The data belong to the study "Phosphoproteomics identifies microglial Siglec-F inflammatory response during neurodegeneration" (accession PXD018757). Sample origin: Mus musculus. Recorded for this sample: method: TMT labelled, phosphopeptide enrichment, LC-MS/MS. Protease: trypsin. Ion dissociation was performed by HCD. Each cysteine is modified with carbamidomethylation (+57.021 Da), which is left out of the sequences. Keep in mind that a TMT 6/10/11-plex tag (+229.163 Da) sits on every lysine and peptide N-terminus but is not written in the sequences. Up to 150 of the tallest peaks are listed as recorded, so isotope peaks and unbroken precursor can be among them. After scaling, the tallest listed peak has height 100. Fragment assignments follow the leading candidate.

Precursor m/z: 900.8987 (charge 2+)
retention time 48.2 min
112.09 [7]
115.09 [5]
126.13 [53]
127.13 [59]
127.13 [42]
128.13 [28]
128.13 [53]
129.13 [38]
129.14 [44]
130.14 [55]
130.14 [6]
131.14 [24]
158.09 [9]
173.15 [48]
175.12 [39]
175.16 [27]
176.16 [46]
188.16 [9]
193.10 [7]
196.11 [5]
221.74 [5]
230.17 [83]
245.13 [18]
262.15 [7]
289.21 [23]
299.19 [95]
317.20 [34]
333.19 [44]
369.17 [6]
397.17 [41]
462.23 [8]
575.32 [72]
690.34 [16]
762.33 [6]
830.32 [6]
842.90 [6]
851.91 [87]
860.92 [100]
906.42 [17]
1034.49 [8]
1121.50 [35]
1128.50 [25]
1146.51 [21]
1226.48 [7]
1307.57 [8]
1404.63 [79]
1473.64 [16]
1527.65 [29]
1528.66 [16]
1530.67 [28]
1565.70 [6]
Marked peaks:
112.09,imm. R-NH3
126.13,tag reporter
127.13,tag reporter
127.13,tag reporter
128.13,tag reporter
128.13,tag reporter
129.13,tag reporter
129.14,tag reporter
130.14,tag reporter
130.14,tag reporter
131.14,tag reporter
158.09,y1-NH3
175.12,y1
230.17,tag ion
245.13,y2-NH3
262.15,y2
333.19,y3
369.17,a1
397.17,b1
462.23,y4
575.32,y5
690.34,y6
851.91,precursor-H3PO4²⁺
906.42,y8
1034.49,y9
1121.50,y10
1128.50,b9-H3PO4
1226.48,b9
1307.57,y12
1404.63,y13
Proposed sequence: S(ph)PGESQSEDIEASR
Conf.: 0.99
Formula: C66[13C]4H115N19[15N]O33P
Theoretical neutral mass: 1799.7778 Da
Precursor mass error: +2.8 ppm
Share of listed intensity explained: 65%
Backbone bonds with an ion: 11 of 13
Taxon: Mus musculus